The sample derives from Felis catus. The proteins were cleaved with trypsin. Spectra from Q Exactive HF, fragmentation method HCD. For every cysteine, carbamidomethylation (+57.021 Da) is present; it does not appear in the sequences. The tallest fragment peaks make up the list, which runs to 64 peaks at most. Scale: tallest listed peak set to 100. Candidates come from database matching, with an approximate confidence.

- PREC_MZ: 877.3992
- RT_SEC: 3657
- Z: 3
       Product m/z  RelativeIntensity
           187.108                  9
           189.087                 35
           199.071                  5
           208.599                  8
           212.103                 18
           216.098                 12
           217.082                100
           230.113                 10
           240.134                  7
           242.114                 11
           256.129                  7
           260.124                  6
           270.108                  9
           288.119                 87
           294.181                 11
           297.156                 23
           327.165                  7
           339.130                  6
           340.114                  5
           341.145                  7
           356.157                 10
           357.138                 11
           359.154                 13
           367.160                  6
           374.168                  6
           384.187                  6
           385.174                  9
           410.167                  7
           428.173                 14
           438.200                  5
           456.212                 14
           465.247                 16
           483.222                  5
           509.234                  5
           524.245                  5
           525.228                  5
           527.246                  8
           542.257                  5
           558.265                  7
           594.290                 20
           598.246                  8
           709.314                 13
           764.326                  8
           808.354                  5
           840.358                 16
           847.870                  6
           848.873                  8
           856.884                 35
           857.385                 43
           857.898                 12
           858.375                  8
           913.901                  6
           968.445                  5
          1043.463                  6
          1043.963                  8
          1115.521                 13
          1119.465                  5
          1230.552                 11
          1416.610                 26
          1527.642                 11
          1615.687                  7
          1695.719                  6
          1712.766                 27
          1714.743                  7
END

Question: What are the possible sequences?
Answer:
  SEAASVSATNPAQGEDFKMDEGNFK - 0.99

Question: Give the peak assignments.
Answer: 294.18 (y2 +FK), 465.25 (y4 +GN), 594.29 (y5 +E), 709.31 (y6 +D), 840.36 (y7 +M), 968.45 (y8 +K), 1115.52 (y9 +F), 558.27 (y9++), 1230.55 (y10 +D), 1416.61 (y12 +GE), 808.35 (y14++ +AQ), 1712.77 (y15 +P), 856.88 (y15++), 913.90 (y16++ +N), 1043.46 (y19++ +SAT), 217.08 (b2 +SE), 288.12 (b3 +A), 359.15 (b4 +A), 1527.64 (y13-NH3), 764.33 (y13-NH3++), 1695.72 (y15-NH3), 847.87 (y15-H2O++), 199.07 (b2-H2O), 270.11 (b3-H2O), 341.15 (b4-H2O), 428.17 (b5-H2O), 527.25 (b6-H2O), 189.09 (a2), 260.12 (a3), 187.11 (internal-SV), 212.10 (internal-NP), 216.10 (internal-TN), 230.11 (internal-AAS), 297.16 (internal-PAQ), 374.17 (internal-SATN), 384.19 (internal-ATNP), 483.22 (internal-PAQGE), 598.25 (internal-PAQGED), 857.39 (y15++ isotope), 1043.96 (y19++ isotope)

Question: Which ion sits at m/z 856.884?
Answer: At m/z 856.884: y15++, corresponding to the last 15 residues (PAQGEDFKMDEGNFK), charge 2+.

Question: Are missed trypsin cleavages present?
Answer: The sequence shows 1: after K18.

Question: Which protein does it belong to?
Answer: Neural cell adhesion molecule 1 (NCAM1, A0ABI7ZJP6), residues 1015 to 1039.